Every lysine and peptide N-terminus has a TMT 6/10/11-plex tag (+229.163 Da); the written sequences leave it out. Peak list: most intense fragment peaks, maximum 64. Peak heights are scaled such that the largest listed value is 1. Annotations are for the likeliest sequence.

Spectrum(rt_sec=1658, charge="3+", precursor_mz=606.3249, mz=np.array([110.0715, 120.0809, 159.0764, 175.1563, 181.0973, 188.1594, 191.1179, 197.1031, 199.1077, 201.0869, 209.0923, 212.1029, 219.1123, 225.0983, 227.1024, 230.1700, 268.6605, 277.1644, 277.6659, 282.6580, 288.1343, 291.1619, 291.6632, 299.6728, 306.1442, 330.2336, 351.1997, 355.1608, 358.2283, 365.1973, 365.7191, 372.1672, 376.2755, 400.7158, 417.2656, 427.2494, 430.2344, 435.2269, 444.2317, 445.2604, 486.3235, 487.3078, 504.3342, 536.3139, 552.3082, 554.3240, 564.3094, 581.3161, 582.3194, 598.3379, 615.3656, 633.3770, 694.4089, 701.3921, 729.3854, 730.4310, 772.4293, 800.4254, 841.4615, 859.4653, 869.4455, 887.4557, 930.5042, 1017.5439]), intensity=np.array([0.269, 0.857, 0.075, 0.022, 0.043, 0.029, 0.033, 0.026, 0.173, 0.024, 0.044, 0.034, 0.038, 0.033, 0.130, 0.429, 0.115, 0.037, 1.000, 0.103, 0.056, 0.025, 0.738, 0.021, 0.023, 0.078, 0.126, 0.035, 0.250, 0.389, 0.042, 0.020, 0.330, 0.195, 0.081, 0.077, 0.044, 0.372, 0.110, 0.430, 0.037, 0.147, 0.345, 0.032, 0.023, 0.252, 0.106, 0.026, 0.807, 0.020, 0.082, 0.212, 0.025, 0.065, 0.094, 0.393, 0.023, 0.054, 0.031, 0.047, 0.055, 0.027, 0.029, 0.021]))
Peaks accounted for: {"376.2755": "y1 +K", "504.3342": "y2 +Q", "633.3770": "y3 +E", "730.4310": "y4 +P", "365.7191": "y4^2", "859.4653": "y5 +E", "930.5042": "y6 +A", "1017.5439": "y7 +S", "358.2283": "b1 +Q", "445.2604": "b2 +S", "582.3194": "b3 +H", "291.6632": "b3^2", "729.3854": "b4 +F", "365.1973": "b4^2", "800.4254": "b5 +A", "400.7158": "b5^2", "887.4557": "b6 +S", "444.2317": "b6^2", "486.3235": "y2-H2O", "487.3078": "y2-NH3", "615.3656": "y3-H2O", "841.4615": "y5-H2O", "427.2494": "b2-H2O", "564.3094": "b3-H2O", "282.6580": "b3-H2O^2", "869.4455": "b6-H2O", "435.2269": "b6-H2O^2", "330.2336": "a1", "417.2656": "a2", "554.3240": "a3", "701.3921": "a4", "772.4293": "a5", "159.0764": "AS internal", "191.1179": "FA-CO internal", "197.1031": "SH-CO internal", "199.1077": "EP-CO internal", "201.0869": "AE internal", "209.0923": "EP-H2O internal", "219.1123": "FA internal", "225.0983": "SH internal", "227.1024": "EP internal", "288.1343": "FAS-H2O internal", "306.1442": "FAS internal", "355.1608": "PEQ internal", "372.1672": "SHF internal", "110.0715": "imm(H)", "120.0809": "imm(F)", "230.1700": "intact tag"}
Interpretation: QSHFASAEPEQK (near certain)
Molecular formula: C74[13C]8H127N19[15N]2O25 | Error: +0.4 ppm | Intensity explained: 84% | Backbone bonds with an ion: 11 of 11

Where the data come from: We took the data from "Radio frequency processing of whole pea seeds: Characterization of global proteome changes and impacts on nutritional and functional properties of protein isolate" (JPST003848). Sample from Lathyrus oleraceus subsp. oleraceus. Protein isolate from pea seeds, TMT labelling, fractionation into 8 fractions per plex, LC-MS/MS on Q Exactive. Sample conditions: material: seed protein isolate. Digestion of the proteins employed trypsin. Spectra were recorded on Q Exactive using HCD fragmentation.